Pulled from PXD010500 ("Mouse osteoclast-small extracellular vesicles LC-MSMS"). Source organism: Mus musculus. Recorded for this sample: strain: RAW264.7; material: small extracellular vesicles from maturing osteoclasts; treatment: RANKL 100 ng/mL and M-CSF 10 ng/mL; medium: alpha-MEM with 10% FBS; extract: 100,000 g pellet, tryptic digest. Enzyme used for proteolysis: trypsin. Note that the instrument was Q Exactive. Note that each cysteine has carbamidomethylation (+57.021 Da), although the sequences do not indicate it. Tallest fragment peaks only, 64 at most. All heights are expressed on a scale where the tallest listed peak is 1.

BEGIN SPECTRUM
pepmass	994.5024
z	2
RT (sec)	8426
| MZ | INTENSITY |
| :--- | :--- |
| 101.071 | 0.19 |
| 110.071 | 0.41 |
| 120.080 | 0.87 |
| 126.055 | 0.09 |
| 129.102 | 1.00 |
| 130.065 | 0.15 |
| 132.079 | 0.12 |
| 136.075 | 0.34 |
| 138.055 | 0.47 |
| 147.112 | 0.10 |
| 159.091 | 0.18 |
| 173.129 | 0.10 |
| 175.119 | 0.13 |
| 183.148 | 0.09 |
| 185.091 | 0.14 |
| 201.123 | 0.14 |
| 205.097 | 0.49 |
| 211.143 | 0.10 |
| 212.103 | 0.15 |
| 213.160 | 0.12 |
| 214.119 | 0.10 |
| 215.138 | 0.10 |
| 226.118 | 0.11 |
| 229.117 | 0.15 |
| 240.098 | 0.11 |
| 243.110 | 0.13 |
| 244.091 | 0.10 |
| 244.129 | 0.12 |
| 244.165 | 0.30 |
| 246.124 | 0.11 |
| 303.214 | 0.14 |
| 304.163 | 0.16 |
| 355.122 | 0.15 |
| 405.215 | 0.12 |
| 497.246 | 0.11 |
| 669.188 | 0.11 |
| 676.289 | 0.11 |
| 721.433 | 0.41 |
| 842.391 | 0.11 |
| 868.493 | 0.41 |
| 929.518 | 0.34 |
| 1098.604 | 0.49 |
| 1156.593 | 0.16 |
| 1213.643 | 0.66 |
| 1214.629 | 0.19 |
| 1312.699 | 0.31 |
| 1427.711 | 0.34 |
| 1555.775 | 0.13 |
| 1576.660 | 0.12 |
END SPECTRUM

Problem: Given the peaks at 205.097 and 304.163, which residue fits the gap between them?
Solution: The residue mass of valine (V) is 99.068, which matches the gap of 99.066.

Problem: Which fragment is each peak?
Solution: {"101.071": "imm(Q)", "120.080": "imm(F)", "129.102": "y1-H2O", "147.112": "y1", "201.123": "VE-CO internal", "205.097": "b2", "229.117": "VE internal", "244.091": "QD internal", "303.214": "y2", "304.163": "b3", "676.289": "b6", "721.433": "y6", "868.493": "y7", "1098.604": "y9", "1213.643": "y10", "1312.699": "y11", "1427.711": "y12", "1555.775": "y13"}

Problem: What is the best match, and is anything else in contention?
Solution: FGVEQDVDMVFASFIRK, probability 0.99

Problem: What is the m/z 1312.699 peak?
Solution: The annotation at m/z 1312.699 is y11, which stands for the last 11 residues (VDMVFASFIRK), charge 1+.

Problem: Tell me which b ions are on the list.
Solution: b2, b3 and b6.